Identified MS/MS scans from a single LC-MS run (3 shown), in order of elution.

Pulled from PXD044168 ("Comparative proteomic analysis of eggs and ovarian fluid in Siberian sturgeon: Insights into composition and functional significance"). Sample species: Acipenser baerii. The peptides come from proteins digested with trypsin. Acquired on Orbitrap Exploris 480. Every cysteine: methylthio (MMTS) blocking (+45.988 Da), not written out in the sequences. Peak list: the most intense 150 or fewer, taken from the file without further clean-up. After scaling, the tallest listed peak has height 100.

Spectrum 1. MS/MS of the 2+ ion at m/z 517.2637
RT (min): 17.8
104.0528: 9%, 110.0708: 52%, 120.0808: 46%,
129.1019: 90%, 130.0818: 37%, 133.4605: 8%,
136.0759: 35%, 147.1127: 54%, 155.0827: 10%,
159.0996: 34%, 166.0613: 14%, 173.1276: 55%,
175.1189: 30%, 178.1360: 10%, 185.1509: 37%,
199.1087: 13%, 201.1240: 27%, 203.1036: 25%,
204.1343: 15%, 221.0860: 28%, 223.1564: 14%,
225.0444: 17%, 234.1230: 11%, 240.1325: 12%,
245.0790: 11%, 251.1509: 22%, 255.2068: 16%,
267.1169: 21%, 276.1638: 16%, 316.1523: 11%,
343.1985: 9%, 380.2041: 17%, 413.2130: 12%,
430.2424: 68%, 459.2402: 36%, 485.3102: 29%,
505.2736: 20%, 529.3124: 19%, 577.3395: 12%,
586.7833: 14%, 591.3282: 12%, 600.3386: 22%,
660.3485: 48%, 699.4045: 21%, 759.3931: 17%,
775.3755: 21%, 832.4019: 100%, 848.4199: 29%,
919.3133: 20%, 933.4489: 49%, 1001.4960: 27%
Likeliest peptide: VTGDMVPSAR picked at isotope +1 (confidence 0.99)
Modified residues: none; Matched intensity: 33%; Observed mass: 1032.513 Da (M+1 peak)
What each peak is:
immonium M	104.0528
a2	173.1276
y1	175.1189
b2	201.1240
b3-H2O	240.1325
y4-NH3	413.2130
y4	430.2424
y5	529.3124
y6	660.3485
y7	775.3755
y8	832.4019
y9	933.4489

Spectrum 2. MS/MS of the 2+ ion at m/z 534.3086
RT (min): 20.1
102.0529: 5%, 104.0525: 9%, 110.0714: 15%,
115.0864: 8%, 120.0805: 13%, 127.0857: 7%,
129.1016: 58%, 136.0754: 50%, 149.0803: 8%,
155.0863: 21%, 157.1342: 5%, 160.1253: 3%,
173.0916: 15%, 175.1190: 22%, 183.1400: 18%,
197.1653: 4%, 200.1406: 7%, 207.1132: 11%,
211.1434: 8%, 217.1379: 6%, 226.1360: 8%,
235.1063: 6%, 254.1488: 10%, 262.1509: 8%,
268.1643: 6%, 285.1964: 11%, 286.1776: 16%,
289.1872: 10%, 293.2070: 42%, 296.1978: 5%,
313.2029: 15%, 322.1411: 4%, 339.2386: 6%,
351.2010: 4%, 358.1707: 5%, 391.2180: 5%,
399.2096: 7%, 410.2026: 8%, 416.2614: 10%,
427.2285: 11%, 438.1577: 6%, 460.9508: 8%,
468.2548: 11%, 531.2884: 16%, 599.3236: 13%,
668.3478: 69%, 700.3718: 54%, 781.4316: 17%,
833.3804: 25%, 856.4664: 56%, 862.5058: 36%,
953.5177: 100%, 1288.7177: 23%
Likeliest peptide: LPGVTSLHSR picked at isotope +1 (confidence 0.90)
Modified residues: none; Matched intensity: 36%; Observed mass: 1066.603 Da (M+1 peak)
What each peak is:
immonium H	110.0714
y1	175.1190
b2	211.1434
PGV internal	254.1488
y2	262.1509
b3	268.1643
y7-H2O 2+	391.2180
y3	399.2096
y9-H2O 2+	468.2548
y5	599.3236
y6	700.3718
y7-H2O	781.4316
y8	856.4664
y9	953.5177

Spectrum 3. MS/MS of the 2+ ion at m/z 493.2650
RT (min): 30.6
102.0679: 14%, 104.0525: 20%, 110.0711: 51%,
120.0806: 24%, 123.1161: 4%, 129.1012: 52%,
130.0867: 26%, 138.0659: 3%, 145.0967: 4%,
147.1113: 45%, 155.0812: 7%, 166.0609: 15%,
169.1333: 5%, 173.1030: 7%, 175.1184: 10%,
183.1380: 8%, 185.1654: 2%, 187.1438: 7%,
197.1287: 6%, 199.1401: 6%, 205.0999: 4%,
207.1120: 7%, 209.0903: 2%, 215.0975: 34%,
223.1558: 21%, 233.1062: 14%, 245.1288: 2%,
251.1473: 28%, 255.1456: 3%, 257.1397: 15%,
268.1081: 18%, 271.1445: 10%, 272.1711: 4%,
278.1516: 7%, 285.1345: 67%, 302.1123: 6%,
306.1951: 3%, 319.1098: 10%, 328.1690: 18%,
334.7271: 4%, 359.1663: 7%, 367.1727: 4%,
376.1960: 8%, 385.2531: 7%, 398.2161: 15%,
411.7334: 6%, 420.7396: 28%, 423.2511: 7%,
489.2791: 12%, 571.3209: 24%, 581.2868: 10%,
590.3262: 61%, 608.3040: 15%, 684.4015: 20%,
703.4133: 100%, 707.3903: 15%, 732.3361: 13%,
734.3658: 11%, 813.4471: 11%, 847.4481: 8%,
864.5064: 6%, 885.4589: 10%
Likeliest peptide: HLLEDVMK picked at isotope +1 (confidence 0.98)
Modified residues: none; Matched intensity: 28%; Observed mass: 984.515 Da (M+1 peak)
What each peak is:
immonium M	104.0525
immonium H	110.0711
y1-H2O	129.1012
y1-NH3	130.0867
y1	147.1113
a2	223.1558
b2	251.1473
y2	278.1516
b5	608.3040
y6	734.3658
y7	847.4481